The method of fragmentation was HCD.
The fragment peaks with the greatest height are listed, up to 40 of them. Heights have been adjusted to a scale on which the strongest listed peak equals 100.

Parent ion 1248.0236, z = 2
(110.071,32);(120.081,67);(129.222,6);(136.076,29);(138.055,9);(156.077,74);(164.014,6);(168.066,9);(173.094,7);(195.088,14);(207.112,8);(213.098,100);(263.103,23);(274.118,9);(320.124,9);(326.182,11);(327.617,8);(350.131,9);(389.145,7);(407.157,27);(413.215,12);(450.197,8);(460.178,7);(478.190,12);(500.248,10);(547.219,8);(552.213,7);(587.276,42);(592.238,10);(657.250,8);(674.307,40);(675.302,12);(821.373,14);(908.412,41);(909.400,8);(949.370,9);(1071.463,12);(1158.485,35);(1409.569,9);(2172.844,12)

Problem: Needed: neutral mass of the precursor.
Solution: 2494.033 Da, the result of (m/z minus 1.00728) times 2.

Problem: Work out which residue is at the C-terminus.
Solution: H (histidine).

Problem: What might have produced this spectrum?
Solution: GSFDATGNSSYSYSYSFSSSSIGH
P(correct): 0.99

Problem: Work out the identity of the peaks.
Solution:
110.071 Imm-H
120.081 Imm-F
136.076 Imm-Y
156.077 y1
173.094 int. AT
195.088 y2-H2O
213.098 y2
263.103 int. FD
274.118 b3-H2O
326.182 y3
389.145 b4-H2O
407.157 b4
413.215 y4
450.197 a5
460.178 b5-H2O
478.190 b5
500.248 y5
587.276 y6
674.307 y7
821.373 y8
908.412 y9
1071.463 y10
1158.485 y11

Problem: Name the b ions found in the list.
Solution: b4 and b5.

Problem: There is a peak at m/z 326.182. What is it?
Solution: m/z 326.182 corresponds to y3, i.e. the last 3 residues (IGH), charge 1+.